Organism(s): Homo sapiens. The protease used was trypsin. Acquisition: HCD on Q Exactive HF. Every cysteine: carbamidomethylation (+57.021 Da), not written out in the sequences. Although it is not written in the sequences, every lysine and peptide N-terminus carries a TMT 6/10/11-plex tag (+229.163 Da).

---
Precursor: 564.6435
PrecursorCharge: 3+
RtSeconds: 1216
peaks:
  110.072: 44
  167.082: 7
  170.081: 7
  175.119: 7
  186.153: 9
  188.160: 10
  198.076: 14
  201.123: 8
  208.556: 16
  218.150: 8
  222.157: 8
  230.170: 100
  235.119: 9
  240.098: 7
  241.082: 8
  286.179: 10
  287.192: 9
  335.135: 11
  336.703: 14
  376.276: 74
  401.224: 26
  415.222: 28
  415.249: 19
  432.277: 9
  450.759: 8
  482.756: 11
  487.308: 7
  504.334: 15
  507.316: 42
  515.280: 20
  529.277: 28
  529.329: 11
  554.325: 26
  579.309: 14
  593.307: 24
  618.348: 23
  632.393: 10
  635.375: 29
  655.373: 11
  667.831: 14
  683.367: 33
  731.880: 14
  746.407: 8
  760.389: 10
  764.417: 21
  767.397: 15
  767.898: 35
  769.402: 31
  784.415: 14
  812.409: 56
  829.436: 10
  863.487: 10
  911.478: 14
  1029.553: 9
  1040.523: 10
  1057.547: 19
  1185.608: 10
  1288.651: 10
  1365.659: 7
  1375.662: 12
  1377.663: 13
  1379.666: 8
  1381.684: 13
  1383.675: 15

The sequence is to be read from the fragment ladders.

The neutral mass is 1690.909 Da for the 3+ precursor at m/z 564.6435.

y ladder from the C-terminus, baseline water + proton = 19.018:
y1 376.276: +357.258 = K(+229.16)
y2 507.316: +131.040 = M
y3 635.375: +128.059 = Q
y4 764.417: +129.042 = E
y5 863.487: +99.070 = V
Subtract the last y ion from the whole peptide (MH+): 828.43 = a gap of unknown composition

The b ladder begins at 1.007 (a proton) and is read from the N-terminus:
b1 287.192: +286.185 = G with the terminal +229.16
b2 415.249: +128.057 = Q
b ion 829.436: +414.187 = a gap of unknown composition
b ion 1057.547: +228.111 = a gap consistent with D + L/I, or E + V, or M + P
b ion 1185.608: +128.061 = Q
Final b -> MH+ less water: 488.30 = a gap consistent with K(+229.16) + M

Result: GQ<gap 414.187>VEQMK, incomplete where a mass is shown.

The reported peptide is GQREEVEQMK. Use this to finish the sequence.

Gap 414.187 -> REE (414.186)
Whole peptide: calculated 1690.908 Da, measured 1690.909.

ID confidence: confident
Ions assigned:
230.170 → cleaved tag
286.179 → b3^2
287.192 → b1
376.276 → y1
415.222 → b5^2
415.249 → b2
507.316 → y2
529.277 → b7^2
554.325 → b3-NH3
593.307 → b8^2
618.348 → y3-NH3
635.375 → y3
683.367 → b4-NH3
746.407 → y4-H2O
764.417 → y4
812.409 → b5-NH3
829.436 → b5
863.487 → y5
911.478 → b6-NH3
1029.553 → a7
1040.523 → b7-NH3
1057.547 → b7
1185.608 → b8